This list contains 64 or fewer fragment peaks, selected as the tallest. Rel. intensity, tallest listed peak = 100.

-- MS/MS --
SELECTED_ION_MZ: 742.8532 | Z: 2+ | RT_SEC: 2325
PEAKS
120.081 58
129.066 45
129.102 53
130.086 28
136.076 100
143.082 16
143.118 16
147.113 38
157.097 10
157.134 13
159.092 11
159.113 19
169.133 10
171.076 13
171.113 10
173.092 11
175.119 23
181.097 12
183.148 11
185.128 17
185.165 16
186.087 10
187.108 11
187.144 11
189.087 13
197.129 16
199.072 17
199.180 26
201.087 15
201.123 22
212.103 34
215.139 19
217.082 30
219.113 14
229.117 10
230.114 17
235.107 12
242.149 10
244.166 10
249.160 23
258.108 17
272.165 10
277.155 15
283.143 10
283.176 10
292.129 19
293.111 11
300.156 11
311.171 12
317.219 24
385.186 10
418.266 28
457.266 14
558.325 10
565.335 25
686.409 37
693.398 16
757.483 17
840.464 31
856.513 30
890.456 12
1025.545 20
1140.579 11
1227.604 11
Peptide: GAESDGQFQFTGIK
Confidence in the match: 99%
Elemental formula: C65H97N17O23; Monoisotopic mass: 1483.6943 Da; Precursor error: -1.7 ppm; Source protein: ATP synthase F(0) complex subunit k, mitochondrial (Atp5mk, Q78IK2); Protein positions: 3-16; Organism: Mus musculus; Measured neutral mass: 1483.692 Da; Peptide ends: one end was not made by the enzyme; Order not fixed by the main ion series: G1-A2, G6-Q7, G12-I13
Fragment assignments: 120.081 imm F, 129.102 y_1-H2O, 129.066 b_2, 147.113 y_1, 840.464 y_7, 130.086 y_1-NH3, 418.266 y_4, 565.335 y_5, 317.219 y_3, 1025.545 y_9, 230.114 a_3, 258.108 b_3, 693.398 y_6, 1227.604 y_11, 1140.579 y_10

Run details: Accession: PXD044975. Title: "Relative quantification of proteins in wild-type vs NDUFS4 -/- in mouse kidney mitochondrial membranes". Sample organism: Mus musculus. Experimental condition: material: kidney mitochondrial membranes; genotype: wild type; health: healthy; time: age 4-5 weeks. Protein digestion was performed with trypsin. MS2 spectra: HCD, acquired on Q Exactive HF.